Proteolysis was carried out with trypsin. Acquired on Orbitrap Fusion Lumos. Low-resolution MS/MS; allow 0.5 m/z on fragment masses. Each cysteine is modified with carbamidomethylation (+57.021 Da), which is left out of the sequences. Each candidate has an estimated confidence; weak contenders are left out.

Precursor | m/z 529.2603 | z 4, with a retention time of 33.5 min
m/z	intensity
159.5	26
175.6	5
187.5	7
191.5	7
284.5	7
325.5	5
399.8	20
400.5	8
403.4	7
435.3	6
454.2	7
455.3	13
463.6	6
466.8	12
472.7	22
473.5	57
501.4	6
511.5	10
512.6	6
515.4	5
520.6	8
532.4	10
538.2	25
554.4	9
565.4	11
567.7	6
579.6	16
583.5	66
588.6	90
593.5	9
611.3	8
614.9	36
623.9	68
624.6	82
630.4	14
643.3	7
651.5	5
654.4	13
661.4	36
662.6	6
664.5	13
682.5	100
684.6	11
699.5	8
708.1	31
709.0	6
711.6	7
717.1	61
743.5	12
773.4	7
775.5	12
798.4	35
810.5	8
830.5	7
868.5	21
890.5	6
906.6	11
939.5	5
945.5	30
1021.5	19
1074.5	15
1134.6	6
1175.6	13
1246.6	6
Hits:
#1 KPVEEVWATEFHEELDR: secure
Matched intensity: 64%
Bonds covered: 11 of 16
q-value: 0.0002
Measured neutral mass: 2113.012 Da
Stretches of unproven order: K1-P2, V3-E4, E14-R17
Ions assigned: y(6)++ (399.8) | b(4) (454.2) | y(7)++ (473.5) | y(12)+++ (511.5) | y(4) (532.4) | y(8)++ (538.2) | y(13)+++ (554.4) | b(5)-H2O or b(14)-H2O+++ (565.4) | b(5) (583.5) | y(9)++ (588.6) | y(10)-H2O++ (614.9) | y(10)++ (623.9) | y(15)+++ (630.4) | y(5)-H2O (643.3) | a(6) (654.4) | y(5) (661.4) | y(5) iso1 (662.6) | b(6)-H2O (664.5) | b(6) (682.5) | y(11)++ (717.1) | y(6) (798.4) | b(7) (868.5) | b(8) (939.5) | y(7) (945.5) | y(8) (1074.5) | y(9) (1175.6) | y(10) (1246.6)